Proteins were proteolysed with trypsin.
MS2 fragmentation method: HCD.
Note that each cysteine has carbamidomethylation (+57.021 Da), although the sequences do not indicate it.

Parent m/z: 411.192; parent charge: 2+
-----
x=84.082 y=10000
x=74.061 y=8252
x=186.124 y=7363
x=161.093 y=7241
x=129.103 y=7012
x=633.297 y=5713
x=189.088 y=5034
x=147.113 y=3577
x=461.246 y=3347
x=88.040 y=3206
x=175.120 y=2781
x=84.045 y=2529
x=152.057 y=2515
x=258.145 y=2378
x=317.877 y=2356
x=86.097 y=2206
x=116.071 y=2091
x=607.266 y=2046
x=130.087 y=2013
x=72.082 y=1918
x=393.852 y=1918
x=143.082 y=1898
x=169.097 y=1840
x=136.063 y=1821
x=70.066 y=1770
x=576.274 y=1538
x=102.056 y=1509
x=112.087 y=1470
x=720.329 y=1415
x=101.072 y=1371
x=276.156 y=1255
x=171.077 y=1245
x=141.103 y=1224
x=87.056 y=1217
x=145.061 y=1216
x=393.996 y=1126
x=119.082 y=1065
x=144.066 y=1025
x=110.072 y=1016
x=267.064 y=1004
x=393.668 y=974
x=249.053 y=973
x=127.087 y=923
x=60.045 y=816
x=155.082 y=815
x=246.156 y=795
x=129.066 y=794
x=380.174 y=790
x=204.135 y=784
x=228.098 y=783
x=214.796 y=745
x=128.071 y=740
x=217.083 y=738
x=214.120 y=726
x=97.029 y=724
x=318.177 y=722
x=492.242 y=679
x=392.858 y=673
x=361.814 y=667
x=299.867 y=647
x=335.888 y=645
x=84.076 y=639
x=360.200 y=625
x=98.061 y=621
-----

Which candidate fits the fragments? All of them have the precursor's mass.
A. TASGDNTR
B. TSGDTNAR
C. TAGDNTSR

The answer is B. b and y ions with a match: 2 for A, 8 for B and 2 for C.

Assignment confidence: confident, 99%
Peak identities: 60.045 is S immonium, 74.061 is a1, 87.056 is N immonium, 88.040 is D immonium, 112.087 is R-NH3 immonium, 161.093 is a2, 171.077 is b2-H2O, 175.120 is y1, 189.088 is b2, 228.098 is b3-H2O, 246.156 is y2, 360.200 is y3, 461.246 is y4, 576.274 is y5, 633.297 is y6, 720.329 is y7